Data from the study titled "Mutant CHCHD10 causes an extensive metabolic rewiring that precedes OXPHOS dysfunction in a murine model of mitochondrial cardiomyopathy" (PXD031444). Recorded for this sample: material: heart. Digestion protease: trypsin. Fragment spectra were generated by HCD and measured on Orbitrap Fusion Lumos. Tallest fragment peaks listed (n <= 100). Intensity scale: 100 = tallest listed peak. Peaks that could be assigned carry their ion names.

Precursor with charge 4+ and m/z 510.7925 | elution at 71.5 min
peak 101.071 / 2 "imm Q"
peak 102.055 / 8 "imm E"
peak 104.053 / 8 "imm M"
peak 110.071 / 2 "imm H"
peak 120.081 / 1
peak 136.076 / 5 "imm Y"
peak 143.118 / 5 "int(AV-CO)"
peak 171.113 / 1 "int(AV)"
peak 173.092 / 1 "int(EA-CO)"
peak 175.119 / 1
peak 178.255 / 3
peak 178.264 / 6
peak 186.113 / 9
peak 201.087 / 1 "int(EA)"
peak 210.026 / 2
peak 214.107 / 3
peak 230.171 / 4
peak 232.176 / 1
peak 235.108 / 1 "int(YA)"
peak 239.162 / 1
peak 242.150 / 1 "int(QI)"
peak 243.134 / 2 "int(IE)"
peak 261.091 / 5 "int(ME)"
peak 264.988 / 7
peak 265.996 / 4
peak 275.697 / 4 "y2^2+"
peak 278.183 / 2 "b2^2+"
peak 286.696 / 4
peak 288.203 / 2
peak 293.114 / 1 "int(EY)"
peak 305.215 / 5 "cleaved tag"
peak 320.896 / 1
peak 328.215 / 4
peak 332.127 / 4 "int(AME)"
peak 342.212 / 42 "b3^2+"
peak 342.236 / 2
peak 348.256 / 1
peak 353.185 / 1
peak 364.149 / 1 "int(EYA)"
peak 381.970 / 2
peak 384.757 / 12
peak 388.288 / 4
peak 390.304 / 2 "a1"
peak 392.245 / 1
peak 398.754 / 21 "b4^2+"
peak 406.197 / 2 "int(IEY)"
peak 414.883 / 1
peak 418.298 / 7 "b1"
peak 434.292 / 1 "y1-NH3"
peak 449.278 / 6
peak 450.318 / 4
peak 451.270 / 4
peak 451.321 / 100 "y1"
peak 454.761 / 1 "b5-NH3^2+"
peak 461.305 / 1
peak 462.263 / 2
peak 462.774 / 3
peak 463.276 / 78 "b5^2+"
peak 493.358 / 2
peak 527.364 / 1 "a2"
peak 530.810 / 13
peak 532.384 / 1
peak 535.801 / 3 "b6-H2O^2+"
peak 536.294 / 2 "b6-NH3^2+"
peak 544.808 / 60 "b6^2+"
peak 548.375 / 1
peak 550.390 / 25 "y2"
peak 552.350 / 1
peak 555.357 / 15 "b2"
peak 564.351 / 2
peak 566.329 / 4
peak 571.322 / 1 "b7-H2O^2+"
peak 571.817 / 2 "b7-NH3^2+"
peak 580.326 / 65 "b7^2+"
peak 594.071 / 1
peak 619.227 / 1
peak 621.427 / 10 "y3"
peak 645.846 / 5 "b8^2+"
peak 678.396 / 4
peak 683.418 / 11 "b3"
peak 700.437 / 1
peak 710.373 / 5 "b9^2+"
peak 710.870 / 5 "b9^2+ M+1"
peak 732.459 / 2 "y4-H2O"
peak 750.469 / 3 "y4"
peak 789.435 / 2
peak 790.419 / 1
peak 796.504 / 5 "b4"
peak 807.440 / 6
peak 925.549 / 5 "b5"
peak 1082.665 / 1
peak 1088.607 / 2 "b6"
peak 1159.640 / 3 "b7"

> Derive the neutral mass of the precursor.
Mass (neutral) 2039.141 Da, computed as (m/z − 1.00728) × 4.

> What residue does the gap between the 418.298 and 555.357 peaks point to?
Here the gap is 137.059, a match for histidine (H) with its residue mass of 137.059.

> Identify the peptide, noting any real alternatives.
[+304.2071]-IHQIEYAMEAVK[+304.2071]
Estimated confidence: almost certain

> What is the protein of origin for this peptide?
Proteasome subunit alpha type-1 (Psma1, Q9R1P4), residues 19 to 30.

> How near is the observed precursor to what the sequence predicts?
The theoretical m/z is 510.7915, which gives an error of +1.9 ppm.

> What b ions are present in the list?
b1, b2, b3, b4, b5, b6, b7, b8 and b9.

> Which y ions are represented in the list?
y1, y2, y3 and y4.